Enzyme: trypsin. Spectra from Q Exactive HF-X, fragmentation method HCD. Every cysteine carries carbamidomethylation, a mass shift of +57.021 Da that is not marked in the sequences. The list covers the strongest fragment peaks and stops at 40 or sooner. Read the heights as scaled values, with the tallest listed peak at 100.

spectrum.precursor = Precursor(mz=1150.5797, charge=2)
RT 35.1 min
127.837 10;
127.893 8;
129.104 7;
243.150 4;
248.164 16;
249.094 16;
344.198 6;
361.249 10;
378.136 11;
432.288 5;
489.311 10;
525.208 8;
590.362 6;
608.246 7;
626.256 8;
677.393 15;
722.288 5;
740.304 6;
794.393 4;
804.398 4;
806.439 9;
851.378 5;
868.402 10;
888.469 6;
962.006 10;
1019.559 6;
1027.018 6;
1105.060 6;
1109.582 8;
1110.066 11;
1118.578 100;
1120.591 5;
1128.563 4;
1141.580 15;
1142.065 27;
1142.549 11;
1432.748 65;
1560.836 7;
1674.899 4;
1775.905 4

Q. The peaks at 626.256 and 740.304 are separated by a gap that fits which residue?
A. The distance between the peaks is 114.048, which fits the residue mass of asparagine (N), 114.043.

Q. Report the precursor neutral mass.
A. Using (m/z − 1.00728) × 2, the mass is 2299.145 Da.

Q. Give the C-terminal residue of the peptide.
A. K, that is, lysine.

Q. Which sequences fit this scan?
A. M(ox)TEFTNKPNTTNVESTGAITK
Est. probability: 0.99

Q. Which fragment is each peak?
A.
  129.104 y1-H2O
  243.150 internal-NK
  248.164 y2
  249.094 b2
  344.198 internal-TNK
  361.249 y3
  378.136 b3
  432.288 y4
  489.311 y5
  525.208 b4
  590.362 y6
  608.246 b5-H2O
  626.256 b5
  677.393 y7
  722.288 b6-H2O
  740.304 b6
  804.398 b7-CH4SO
  806.439 y8
  851.378 b7-NH3
  868.402 b7
  888.469 y17^2+
  962.006 y18^2+
  1019.559 y10
  1118.578 parent-CH4SO^2+
  1120.591 y11
  1141.580 parent-H2O^2+
  1142.065 parent-NH3^2+
  1432.748 y14
  1560.836 y15
  1674.899 y16

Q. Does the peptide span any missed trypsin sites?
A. No.

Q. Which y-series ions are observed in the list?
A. y2, y3, y4, y5, y6, y7, y8, y10, y11, y14, y15, y16, y17 and y18.

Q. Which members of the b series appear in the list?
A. b2, b3, b4, b5, b6 and b7.